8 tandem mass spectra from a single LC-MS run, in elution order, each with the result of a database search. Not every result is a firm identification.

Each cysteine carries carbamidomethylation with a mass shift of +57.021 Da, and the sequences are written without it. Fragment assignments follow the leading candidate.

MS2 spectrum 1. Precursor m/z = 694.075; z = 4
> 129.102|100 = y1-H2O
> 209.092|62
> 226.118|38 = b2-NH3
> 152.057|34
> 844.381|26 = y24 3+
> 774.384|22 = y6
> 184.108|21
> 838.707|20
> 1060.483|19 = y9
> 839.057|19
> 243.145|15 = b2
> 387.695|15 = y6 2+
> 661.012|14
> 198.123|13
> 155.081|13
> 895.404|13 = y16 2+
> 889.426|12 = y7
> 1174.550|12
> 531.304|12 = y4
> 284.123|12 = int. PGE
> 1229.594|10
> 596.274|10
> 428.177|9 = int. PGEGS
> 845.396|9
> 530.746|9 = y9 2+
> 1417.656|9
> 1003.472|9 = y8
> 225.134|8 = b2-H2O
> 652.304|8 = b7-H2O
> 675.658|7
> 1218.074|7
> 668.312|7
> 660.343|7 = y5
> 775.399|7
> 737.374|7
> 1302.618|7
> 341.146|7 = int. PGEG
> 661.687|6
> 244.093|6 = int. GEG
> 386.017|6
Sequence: NKPGEGSSVKTEAADQNGNDNENNRK, highly likely, 90%
Cleavages seen: 8 of 25 | Observed mass: 2772.271 Da

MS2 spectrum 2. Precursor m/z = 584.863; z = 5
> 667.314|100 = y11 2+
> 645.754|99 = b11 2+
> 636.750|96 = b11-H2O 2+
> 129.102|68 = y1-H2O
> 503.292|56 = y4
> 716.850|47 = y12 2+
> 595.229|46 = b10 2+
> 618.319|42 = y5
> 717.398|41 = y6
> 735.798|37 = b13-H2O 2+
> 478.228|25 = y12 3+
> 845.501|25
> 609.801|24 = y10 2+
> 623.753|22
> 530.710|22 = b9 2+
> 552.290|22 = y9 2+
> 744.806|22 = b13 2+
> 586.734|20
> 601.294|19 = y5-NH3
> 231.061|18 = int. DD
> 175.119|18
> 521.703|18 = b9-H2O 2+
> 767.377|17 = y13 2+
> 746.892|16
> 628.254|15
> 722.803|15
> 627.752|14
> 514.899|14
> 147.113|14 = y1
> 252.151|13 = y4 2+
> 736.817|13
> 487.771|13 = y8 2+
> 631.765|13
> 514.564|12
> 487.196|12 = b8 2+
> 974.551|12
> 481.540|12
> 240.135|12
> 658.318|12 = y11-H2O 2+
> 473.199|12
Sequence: ESDRCTSHSETPTVDDEEKVDERAK, almost certain, 99%
Cleavages seen: 14 of 24 | Observed mass: 2919.279 Da

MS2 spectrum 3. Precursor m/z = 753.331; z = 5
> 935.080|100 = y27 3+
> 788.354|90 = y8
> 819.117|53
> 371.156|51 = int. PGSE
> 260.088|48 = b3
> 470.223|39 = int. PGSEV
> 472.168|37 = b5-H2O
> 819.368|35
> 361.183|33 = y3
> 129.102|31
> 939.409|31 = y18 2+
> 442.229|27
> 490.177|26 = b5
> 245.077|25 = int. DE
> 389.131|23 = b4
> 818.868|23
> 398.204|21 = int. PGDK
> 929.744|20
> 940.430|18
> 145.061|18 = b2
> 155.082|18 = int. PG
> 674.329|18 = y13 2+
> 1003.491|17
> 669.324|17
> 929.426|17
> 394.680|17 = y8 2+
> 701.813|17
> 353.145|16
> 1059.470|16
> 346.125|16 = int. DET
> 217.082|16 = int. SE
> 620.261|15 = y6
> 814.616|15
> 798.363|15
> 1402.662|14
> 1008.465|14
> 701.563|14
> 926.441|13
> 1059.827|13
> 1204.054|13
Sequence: SGDETPGSEVPGDKAAEEQGDDQDSEKSKPAGSDGER via the M+1 peak, highly likely, 90%
Cleavages seen: 10 of 36 | Observed mass: 3761.619 Da (M+1 peak)

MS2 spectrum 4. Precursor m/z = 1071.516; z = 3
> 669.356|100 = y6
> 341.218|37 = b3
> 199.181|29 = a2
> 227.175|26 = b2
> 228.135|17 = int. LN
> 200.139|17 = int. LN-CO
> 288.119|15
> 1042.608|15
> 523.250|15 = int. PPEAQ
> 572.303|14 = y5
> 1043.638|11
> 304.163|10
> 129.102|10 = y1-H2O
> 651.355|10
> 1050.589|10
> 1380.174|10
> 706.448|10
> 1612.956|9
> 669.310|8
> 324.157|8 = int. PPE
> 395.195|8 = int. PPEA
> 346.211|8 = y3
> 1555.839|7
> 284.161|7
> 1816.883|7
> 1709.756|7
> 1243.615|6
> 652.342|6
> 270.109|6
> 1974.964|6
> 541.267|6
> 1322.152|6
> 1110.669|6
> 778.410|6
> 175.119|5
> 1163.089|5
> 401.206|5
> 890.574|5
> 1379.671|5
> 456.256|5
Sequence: LLNLDGTCADSYSFVFSRDPNGLPPEAQK via the M+1 peak, about even, 50% / LLNLDGTCADSYSFVFSRDPN[Deamidated]GLPPEAQK, less likely, 5%
Observed mass: 3211.526 Da (M+1 peak)

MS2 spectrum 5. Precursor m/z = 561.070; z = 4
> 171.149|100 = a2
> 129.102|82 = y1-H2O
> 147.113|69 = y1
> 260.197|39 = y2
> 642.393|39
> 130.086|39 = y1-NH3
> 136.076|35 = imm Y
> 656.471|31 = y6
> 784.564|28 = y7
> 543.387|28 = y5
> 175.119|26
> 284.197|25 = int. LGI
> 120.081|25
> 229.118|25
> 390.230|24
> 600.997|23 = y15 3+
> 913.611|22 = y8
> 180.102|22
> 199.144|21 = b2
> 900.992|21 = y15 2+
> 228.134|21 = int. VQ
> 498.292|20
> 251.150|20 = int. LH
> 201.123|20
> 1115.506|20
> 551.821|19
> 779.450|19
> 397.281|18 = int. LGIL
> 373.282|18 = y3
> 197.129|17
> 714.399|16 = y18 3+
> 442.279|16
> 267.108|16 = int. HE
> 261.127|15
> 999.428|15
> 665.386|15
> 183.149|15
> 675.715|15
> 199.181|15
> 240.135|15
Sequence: VVQLHEYSEELEKLGILIK via the M+1 peak, highly likely, 90%
Cleavages seen: 10 of 18 | Observed mass: 2240.251 Da (M+1 peak)

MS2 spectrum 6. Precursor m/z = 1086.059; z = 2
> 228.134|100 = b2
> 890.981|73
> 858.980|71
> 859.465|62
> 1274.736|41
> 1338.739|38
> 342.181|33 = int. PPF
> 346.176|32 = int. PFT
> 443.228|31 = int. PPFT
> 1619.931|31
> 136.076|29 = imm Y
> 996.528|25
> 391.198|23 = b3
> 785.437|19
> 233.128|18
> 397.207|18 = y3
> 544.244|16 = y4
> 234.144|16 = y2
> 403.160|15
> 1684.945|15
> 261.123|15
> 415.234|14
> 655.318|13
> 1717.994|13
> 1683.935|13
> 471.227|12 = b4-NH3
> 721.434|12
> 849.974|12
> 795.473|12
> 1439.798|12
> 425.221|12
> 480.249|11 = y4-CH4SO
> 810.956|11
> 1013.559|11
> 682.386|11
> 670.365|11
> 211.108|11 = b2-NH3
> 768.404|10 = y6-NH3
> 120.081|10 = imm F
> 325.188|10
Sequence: LNYPPFTPDILDKLM[Oxidation]YSK, highly likely, 90%
Cleavages seen: 5 of 17 | Observed mass: 2170.103 Da

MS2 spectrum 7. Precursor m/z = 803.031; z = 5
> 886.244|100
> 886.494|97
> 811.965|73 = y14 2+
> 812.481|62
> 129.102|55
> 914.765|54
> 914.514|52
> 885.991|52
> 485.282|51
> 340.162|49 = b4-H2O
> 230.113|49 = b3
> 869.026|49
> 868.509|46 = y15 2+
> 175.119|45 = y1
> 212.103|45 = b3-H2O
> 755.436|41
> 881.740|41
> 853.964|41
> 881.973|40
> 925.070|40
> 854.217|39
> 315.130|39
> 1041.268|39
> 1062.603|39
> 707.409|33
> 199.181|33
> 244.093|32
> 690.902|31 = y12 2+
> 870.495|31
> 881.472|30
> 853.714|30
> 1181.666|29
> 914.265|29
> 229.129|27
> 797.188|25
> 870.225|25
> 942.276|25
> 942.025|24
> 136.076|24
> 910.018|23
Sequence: AGTQIENIDEDFRDGLKLM[Oxidation]LLLEVISGERLPKPER, about even, 60%
Observed mass: 4010.119 Da

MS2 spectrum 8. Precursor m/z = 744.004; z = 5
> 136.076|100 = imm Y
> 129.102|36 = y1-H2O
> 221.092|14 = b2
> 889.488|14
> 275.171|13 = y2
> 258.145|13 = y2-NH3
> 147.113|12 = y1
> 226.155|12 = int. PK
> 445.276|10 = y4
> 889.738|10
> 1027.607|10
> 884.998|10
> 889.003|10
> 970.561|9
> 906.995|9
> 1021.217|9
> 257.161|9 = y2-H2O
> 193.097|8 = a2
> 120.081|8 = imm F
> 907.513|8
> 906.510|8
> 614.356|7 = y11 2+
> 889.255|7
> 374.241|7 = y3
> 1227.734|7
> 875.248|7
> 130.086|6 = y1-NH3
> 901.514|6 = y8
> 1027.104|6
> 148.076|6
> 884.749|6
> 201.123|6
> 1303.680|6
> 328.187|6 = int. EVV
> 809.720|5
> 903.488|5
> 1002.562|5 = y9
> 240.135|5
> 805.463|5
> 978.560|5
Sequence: YGNFDILRDELEVVLKDVLQEPKTEDIVAVQK, highly likely, 90%
Cleavages seen: 8 of 31 | Observed mass: 3714.984 Da

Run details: The sample derives from Homo sapiens. Sample details: clinical group: histologically normal; time: fetal; material: gut; extract: basic reversed-phase peptide fractionation; method: basic reversed-phase fractionation, LTQ Orbitrap Elite; fraction: 02. Enzymatic digestion was performed using trypsin. Fragmentation technique: HCD.